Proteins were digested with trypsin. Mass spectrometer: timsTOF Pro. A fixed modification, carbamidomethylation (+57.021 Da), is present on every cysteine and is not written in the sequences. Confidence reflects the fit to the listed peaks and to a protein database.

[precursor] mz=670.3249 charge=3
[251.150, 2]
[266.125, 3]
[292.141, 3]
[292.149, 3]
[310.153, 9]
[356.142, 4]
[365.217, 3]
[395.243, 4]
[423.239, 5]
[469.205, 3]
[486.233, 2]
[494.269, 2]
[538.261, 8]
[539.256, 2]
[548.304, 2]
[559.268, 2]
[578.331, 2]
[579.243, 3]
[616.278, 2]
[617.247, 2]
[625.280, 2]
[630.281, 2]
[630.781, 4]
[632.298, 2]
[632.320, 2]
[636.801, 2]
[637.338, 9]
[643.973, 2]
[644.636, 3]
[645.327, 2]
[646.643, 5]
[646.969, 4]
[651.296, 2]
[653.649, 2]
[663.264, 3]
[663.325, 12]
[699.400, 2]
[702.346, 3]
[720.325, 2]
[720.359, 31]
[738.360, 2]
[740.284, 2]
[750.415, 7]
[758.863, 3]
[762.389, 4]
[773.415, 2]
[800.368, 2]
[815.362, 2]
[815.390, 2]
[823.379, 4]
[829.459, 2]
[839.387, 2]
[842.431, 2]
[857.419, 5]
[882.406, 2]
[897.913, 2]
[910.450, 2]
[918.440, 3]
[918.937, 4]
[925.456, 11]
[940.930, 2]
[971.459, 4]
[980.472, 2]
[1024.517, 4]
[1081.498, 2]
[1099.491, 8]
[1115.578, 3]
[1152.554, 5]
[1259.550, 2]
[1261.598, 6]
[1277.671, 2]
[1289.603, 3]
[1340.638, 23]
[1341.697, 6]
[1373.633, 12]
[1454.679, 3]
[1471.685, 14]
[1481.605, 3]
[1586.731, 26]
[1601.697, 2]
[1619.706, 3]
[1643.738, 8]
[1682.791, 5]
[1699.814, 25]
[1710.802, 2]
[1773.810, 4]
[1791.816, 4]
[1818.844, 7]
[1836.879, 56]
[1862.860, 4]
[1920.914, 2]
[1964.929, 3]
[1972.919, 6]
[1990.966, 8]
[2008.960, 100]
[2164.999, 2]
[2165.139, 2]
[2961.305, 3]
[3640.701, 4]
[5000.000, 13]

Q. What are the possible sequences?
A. ATHIDVLCQNHPEEFAK
Confidence: almost certain
Runners-up: none

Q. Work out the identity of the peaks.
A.
- 365.217: y3
- 494.269: y4
- 720.359: y6
- 857.419: y7
- 971.459: y8
- 486.233: y8(2+)
- 1259.550: y10
- 630.281: y10(2+)
- 1471.685: y12
- 1586.731: y13
- 1699.814: y14
- 1836.879: y15
- 918.937: y15(2+)
- 646.643: y16(3+)
- 310.153: b3
- 423.239: b4
- 538.261: b5
- 637.338: b6
- 750.415: b7
- 910.450: b8
- 1152.554: b10
- 1289.603: b11
- 1791.816: b15
- 1862.860: b16
- 702.346: y6-H2O
- 1081.498: y9-H2O
- 1454.679: y12-NH3
- 1682.791: y14-NH3
- 1818.844: y15-H2O
- 1920.914: y16-NH3
- 292.141: b3-H2O
- 636.801: b11-NH3(2+)
- 1773.810: b15-H2O
- 395.243: a4
- 2008.960: precursor
- 251.150: internal HI